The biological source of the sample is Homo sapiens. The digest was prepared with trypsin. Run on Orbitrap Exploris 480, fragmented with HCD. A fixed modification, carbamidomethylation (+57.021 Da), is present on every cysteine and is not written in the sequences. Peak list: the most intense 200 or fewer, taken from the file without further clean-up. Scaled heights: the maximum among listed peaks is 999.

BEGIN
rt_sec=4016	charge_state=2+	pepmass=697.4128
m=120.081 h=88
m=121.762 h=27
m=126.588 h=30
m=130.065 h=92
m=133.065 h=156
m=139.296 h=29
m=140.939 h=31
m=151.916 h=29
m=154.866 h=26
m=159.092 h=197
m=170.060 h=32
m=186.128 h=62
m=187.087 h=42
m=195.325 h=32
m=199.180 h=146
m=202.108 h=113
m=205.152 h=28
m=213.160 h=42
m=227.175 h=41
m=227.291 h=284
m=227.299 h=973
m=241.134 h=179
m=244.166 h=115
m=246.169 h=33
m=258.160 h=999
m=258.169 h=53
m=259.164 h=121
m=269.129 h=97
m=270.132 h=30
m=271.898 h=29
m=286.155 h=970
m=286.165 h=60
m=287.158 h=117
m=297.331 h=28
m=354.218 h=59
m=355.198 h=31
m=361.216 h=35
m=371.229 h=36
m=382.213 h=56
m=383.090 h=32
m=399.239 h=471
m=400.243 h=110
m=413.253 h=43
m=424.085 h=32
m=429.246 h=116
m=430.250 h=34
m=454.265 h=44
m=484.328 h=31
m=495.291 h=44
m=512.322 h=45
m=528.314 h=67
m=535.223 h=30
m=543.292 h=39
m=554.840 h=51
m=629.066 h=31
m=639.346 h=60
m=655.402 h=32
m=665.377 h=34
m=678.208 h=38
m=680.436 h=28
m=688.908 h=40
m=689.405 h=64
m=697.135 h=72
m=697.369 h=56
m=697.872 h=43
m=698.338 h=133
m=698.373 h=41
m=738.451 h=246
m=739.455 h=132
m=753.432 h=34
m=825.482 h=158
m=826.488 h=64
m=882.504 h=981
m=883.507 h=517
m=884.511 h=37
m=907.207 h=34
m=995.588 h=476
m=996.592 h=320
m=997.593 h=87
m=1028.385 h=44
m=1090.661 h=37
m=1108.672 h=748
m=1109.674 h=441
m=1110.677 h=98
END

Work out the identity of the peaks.
258.160 = a2+, 882.504 = y9+, 286.155 = b2+, 1108.672 = y11+, 883.507 = y9+ iso1, 995.588 = y10+, 399.239 = b3+, 1109.674 = y11+ iso1, 996.592 = y10+ iso1, 738.451 = y7+, 159.092 = immonium W, 825.482 = y8+, 199.180 = int. LI-CO, 739.455 = y7+ iso1, 259.164 = a2+ iso1, 287.158 = b2+ iso1, 429.246 = y4+, 244.166 = y2+, 400.243 = b3+ iso1, 1110.677 = y11+ iso2, 997.593 = y10+ iso2, 528.314 = y5+, 826.488 = y8+ iso1, 554.840 = y11++, 512.322 = b4+, 495.291 = int. PLVGQ, 213.160 = int. VL, 227.175 = int. LI, 1090.661 = y11-H2O+, 884.511 = y9+ iso2, 371.229 = int. LIGS, 361.216 = y7-NH3++, 753.432 = b7+, 430.250 = y4+ iso1, 355.198 = y3-NH3+, 484.328 = a4+

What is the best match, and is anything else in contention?
WVLIGSPLVGQPK - 0.99

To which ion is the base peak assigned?
The signal at m/z 258.160 corresponds to a2+, namely the first 2 residues (WV), charge 1+, minus CO.

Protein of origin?
Integrin alpha-1 (ITGA1, P56199), residues 61 to 73.

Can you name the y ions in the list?
y2, y4, y5, y7, y8, y9, y10 and y11.

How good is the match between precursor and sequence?
Calculation gives m/z 697.4137, hence an error of -1.3 ppm.